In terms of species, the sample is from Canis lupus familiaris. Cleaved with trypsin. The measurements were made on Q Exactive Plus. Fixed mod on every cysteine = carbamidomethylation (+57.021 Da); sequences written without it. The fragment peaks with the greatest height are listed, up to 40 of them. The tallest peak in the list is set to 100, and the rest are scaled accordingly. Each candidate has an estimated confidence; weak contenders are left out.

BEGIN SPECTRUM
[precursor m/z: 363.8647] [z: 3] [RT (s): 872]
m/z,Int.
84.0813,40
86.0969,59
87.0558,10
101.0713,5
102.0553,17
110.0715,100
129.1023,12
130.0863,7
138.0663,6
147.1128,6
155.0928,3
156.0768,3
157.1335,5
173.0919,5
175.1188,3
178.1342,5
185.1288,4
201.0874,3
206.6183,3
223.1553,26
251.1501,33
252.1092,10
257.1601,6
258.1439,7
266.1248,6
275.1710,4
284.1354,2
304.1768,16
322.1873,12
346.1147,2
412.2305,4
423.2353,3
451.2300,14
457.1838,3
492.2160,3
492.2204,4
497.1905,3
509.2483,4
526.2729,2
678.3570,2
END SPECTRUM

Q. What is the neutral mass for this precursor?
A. 1088.572 Da. Working: subtract the proton mass 1.00728 from the m/z, then multiply by 3.

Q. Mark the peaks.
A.
- 84.08: immonium K-NH3
- 86.10: immonium L/I
- 87.06: immonium N
- 101.07: immonium Q
- 102.06: immonium E
- 110.07: immonium H
- 129.10: y1-H2O+
- 130.09: y1-NH3+
- 147.11: y1+
- 157.13: internal LA-CO
- 173.09: internal AE-CO
- 185.13: internal LA
- 201.09: internal AE
- 206.62: y3++
- 223.16: a2+
- 251.15: b2+
- 252.11: internal NH
- 257.16: y2-H2O+
- 258.14: y2-NH3+
- 266.12: internal HQ
- 275.17: y2+
- 304.18: b3-H2O+
- 322.19: b3+
- 412.23: y3+
- 423.24: a4+
- 451.23: b4+
- 509.25: y4-NH3+
- 526.27: y4+
- 678.36: b6+

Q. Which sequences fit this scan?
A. HLAELNHQK - very strong

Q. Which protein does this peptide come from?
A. Prosaposin (A0A8C0N508), residues 144 to 152; number of other genes with the same peptide: 2.

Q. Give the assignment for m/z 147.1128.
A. The ion observed at m/z 147.1128 is y1+. It represents the last residue (K), charge 1+.

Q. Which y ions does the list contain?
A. y1, y2, y3 and y4.

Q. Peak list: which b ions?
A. b2, b3, b4 and b6.